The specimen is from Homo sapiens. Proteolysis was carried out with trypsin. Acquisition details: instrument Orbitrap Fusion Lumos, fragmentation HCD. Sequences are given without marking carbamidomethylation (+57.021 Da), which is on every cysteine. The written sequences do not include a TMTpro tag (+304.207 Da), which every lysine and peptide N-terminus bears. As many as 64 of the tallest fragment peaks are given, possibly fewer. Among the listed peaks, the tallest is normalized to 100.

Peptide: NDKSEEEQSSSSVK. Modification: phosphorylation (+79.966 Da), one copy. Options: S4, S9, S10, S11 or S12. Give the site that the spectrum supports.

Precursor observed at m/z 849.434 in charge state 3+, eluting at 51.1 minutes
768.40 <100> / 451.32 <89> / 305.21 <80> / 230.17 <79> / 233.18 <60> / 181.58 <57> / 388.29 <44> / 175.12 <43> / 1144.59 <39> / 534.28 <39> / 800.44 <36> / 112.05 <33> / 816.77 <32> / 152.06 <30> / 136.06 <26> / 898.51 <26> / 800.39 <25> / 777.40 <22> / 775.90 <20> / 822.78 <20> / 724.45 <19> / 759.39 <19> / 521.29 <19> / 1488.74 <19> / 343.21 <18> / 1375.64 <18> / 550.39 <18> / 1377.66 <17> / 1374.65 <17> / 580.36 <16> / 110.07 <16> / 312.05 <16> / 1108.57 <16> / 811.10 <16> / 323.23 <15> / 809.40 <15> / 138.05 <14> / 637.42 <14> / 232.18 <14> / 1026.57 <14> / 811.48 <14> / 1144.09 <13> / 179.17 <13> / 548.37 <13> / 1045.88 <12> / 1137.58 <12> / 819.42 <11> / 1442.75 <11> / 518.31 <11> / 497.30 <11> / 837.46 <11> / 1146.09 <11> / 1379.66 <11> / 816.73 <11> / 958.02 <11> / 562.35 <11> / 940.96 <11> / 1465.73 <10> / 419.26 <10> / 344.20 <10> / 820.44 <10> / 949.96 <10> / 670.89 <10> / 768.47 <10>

Localization to S4 is in line with y(6) at 898.51 and y(7) at 1026.57; localization to S9 is not. There is a fit between y(5) at 811.48, y(6) at 898.51 and y(7) at 1026.57 and S4, and none between y(5) at 811.48, y(6) at 898.51 and y(7) at 1026.57 and S10. Ion evidence (y(4) at 724.45, y(6) at 898.51 and y(7) at 1026.57) fits S4, not S11. Answer: S4 (NDKS(ph)EEEQSSSSVK).

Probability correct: 0.99
Matched peaks: tag ion = 305.21 | b(1) = 419.26 | y(1) = 451.32 | b(4)-H3PO4 2+ = 518.31 | b(2) = 534.28 | y(2) = 550.39 | y(3) = 637.42 | y(4) = 724.45 | b(8)-H3PO4 2+ = 775.90 | y(5) = 811.48 | prec-H3PO4 3+ = 816.77 | b(9)-H3PO4 2+ = 819.42 | y(6) = 898.51 | b(12)-H3PO4 2+ = 949.96 | y(12)-H3PO4 2+ = 958.02 | y(7) = 1026.57 | b(6)-NH3 = 1374.65 | b(6)-NH3 M+1 = 1375.64